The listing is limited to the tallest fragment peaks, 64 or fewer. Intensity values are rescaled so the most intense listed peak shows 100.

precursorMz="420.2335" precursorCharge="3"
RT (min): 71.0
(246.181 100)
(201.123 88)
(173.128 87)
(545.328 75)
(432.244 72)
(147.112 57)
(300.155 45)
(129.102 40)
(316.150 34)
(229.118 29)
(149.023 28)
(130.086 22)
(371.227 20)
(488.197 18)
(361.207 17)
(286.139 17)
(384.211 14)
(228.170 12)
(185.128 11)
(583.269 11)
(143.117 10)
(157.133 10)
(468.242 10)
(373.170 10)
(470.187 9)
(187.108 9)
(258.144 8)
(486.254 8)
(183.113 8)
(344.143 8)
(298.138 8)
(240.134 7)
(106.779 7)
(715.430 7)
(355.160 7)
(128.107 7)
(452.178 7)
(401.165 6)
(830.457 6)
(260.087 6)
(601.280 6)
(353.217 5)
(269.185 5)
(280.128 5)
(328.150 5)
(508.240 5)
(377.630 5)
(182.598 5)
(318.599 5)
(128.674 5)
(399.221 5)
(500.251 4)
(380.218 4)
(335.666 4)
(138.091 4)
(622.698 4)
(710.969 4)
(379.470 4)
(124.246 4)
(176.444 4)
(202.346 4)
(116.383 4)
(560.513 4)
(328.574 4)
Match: SLDLDGIIADVK (99%)
Modified residues: none | Molecular formula: C55H95N13O20 | Calculated monoisotopic mass: 1257.6816 Da | Cleavages seen: 10 of 11 | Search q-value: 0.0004 | Protein: Keratin, type II cytoskeletal 7 (Krt7, Q9DCV7) | Residues: 248-259 | Organism: Mus musculus | Residues the ladder does not order: S1-L2
Identified fragments: 246.18 y2; 201.12 b2; 173.13 a2; 545.33 y5; 432.24 y4; 147.11 y1; 300.16 internal IAD; 129.10 y1-H2O; 316.15 b3; 229.12 internal LD; 130.09 y1-NH3; 361.21 y3; 286.14 internal LDG; 228.17 y2-H2O; 185.13 internal IA; 583.27 b6-H2O; 157.13 internal IA-CO; 183.11 b2-H2O; 344.14 internal DLD; 298.14 b3-H2O; 715.43 y7; 401.17 internal DLDG; 830.46 y8; 601.28 b6; 399.22 internal LDGI

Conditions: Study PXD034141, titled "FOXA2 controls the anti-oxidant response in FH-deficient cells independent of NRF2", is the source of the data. The origin of the sample is Mus musculus. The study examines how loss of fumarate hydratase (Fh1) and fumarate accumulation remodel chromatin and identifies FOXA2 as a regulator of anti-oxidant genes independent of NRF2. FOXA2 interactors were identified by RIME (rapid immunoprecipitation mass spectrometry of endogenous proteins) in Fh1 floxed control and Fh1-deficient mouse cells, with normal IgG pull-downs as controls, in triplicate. Recorded for this sample: strain: Fh1fl/fl cell line; material: cells; genotype: wild type (Fh1 floxed); time: 48 hours culture; extract: RIME immunoprecipitation, on-bead tryptic digest. Proteins were digested with trypsin. Instrument and fragmentation method: Q Exactive HF, HCD.